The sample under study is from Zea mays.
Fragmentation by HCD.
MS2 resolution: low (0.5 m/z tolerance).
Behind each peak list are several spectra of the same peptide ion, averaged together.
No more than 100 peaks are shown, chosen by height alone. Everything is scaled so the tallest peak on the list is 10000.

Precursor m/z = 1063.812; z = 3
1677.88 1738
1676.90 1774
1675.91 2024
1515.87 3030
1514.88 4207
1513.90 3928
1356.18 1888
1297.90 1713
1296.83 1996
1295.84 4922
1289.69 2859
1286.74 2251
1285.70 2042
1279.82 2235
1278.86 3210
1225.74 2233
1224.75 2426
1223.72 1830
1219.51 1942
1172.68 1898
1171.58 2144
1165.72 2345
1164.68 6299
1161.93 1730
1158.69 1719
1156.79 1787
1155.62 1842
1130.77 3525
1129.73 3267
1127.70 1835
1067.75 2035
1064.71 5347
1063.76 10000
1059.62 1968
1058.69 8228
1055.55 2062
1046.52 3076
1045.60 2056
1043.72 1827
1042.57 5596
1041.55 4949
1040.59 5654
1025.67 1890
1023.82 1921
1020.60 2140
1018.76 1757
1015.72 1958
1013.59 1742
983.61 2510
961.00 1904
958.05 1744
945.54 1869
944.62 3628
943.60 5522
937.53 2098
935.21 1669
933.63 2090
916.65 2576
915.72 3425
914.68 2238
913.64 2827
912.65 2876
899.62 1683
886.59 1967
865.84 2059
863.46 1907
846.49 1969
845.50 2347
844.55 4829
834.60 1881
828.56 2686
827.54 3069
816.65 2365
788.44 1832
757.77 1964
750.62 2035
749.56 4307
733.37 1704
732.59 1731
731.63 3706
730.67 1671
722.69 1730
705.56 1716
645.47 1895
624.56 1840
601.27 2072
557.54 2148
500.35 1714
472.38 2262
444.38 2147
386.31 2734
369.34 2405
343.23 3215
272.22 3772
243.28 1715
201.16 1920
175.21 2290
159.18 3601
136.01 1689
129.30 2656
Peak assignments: 1040.59 (y(9)) | 943.60 (b(8)) | 844.55 (b(7)) | 749.56 (y(6)) | 1514.88 (y(13)) | 272.22 (y(2)) | 944.62 (b(8) isotope) | 159.18 (immonium W) | 1130.77 (b(19)-H2O++) | 1129.73 (b(9)) | 827.54 (b(7)-NH3) | 1515.87 (y(13) isotope) | 912.65 (y(7)) | 1289.69 (b(10)) | 386.31 (y(3)) | 129.30 (a(1)) | 983.61 (y(8)) | 369.34 (y(3)-NH3) | 845.50 (b(7) isotope) | 175.21 (y(1)) | 472.38 (b(8)++) | 1286.74 (y(11)) | 1171.58 (y(10)) | 1285.70 (y(21)-H2O++) | 750.62 (y(6) isotope) | 1675.91 (b(13)) | 1172.68 (y(10) isotope) | 645.47 (y(5)-NH3 or b(10)++) | 1676.90 (b(13) isotope)
Proposed peptides:
* RYPNAEIVWC[+57.0215]QEEPMN[+0.9840]MGAYSYINPR - 60%
* RYPNAEIVWC[+57.0215]QEEPMNMGAYSYIN[+0.9840]PR - 20%
* RYPNAEIVWC[+57.0215]Q[+0.9840]EEPMNMGAYSYINPR - 15%
The peaks do not settle the modification site.